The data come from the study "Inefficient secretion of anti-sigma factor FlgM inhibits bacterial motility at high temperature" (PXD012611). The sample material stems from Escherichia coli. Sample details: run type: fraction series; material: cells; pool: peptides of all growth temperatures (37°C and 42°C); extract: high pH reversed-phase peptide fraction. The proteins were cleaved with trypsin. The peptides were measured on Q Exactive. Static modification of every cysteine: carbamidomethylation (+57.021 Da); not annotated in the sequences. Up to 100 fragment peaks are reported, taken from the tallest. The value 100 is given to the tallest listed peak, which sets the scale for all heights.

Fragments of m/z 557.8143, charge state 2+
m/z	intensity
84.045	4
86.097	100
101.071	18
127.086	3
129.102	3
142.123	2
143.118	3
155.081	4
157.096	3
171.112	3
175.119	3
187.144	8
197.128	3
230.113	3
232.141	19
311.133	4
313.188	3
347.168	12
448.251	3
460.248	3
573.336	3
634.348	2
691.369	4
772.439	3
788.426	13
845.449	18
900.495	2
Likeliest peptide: LTQAQLIN(deam)GR
Match probability: 99%
Modified residues: deamidation on N8 | Elemental formula: C47H83N15O16 | Precursor mass error: -0.2 ppm | Explained intensity: 74% | Bond coverage: 7 of 9 | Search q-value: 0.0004 | Protein match: Uncharacterized protein YaiL (yaiL, P51024) | Species: Escherichia coli | Order not shown by the fragments: L1-T2, A4-Q5
Ion assignments: 86.097 imm(L/I) | 232.141 y2 | 101.071 imm(Q) | 347.168 y3 | 187.144 a2 | 84.045 imm(Q-17) | 175.119 y1 | 573.336 y5 | 197.128 b2-18 | 460.248 y4 | 230.113 int TQ | 313.188 int AQL | 772.439 y7 | 900.495 y8